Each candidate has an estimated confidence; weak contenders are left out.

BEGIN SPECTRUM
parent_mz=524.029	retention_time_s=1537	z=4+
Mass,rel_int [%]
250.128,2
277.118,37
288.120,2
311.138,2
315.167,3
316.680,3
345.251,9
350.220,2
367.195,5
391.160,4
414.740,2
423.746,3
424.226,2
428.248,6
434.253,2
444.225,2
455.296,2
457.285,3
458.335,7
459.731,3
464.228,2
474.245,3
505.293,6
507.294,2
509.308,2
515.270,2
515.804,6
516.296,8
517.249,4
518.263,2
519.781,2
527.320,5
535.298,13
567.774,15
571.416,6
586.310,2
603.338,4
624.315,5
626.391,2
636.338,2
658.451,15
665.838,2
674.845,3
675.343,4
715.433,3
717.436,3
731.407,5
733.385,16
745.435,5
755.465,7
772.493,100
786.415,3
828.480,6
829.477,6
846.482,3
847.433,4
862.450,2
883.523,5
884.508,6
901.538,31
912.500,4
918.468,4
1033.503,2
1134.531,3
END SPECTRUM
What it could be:
  VHIQGPLTLTDANPMAMKR, probability 0.99
Mods: none | Monoisotopic mass: 2092.0922 Da | Intensity explained: 31% | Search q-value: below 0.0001 | Protein: Uncharacterized protein (MXAN_2595, Q1D959) | Residues the ladder does not order: V1-I3, Q4-G5, M17-R19
Identified fragments: 434.253 (y3) | 505.293 (y4) | 636.338 (y5) | 733.385 (y6) | 367.195 (y6(2+)) | 847.433 (y7) | 424.226 (y7(2+)) | 918.468 (y8) | 459.731 (y8(2+)) | 1033.503 (y9) | 517.249 (y9(2+)) | 1134.531 (y10) | 567.774 (y10(2+)) | 624.315 (y11(2+)) | 674.845 (y12(2+)) | 350.220 (b3) | 535.298 (b5) | 316.680 (b6(2+)) | 745.435 (b7) | 846.482 (b8) | 423.746 (b8(2+)) | 665.838 (y12-H2O(2+)) | 518.263 (b5-NH3) | 828.480 (b8-H2O) | 414.740 (b8-H2O(2+)) | 717.436 (a7) | 519.781 (p-NH3(4+)) | 288.120 (internal-TDA) | 675.343 (y12(2+)+i) | 829.477 (b8-H2O+i)

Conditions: The sample comes from Myxococcus xanthus DK 1622. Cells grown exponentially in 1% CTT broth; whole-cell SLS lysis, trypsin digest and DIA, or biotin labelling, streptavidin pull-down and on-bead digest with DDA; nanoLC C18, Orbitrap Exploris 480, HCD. Conditions of this sample: strain: DK1622 background; material: cells. Digestion protease: trypsin. The spectra come from Orbitrap Exploris 480, and fragmentation was by HCD.